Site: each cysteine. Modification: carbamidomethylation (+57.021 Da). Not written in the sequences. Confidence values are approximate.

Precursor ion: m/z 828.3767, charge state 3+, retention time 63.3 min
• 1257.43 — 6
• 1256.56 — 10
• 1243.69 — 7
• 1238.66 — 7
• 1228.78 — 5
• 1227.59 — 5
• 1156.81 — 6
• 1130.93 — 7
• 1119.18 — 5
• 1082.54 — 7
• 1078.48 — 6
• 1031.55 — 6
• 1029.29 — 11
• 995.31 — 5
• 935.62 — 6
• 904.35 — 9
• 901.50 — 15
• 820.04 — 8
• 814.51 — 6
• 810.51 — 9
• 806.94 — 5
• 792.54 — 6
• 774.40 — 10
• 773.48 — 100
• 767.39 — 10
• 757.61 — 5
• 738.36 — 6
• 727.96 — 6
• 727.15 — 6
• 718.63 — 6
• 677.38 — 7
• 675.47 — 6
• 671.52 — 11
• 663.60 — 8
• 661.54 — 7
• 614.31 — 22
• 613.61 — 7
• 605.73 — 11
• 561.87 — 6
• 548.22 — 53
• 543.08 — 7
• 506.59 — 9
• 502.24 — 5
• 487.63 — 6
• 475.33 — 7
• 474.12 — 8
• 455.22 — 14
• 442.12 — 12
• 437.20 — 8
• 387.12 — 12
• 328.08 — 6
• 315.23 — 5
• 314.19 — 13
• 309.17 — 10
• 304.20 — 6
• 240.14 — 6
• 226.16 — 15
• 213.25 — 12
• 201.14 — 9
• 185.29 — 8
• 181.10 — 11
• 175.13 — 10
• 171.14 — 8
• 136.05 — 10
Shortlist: {"QGLGYGTDEYGDPTQQPQPFER": 0.99}
Modifications: none
Molecular formula: C108H155N29O39
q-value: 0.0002
Neutral mass: 2482.108 Da
Peaks accounted for: 773.48 y6, 548.22 y4, 614.31 y10++, 901.50 y7, 226.16 y3++, 175.13 y1, 136.05 imm Y, 1256.56 b12, 677.38 b7, 727.96 b14++, 304.20 y2, 1257.43 b12 iso1, 502.24 b5-NH3, 1227.59 y10

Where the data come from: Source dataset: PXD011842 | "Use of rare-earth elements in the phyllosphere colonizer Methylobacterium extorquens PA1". Organism(s): Methylorubrum extorquens PA1. Experimental condition: strain: PA1; material: bacterial cells. The enzyme used for digestion was trypsin. Acquisition: HCD on Orbitrap Fusion. Fragment tolerance: 0.5 m/z.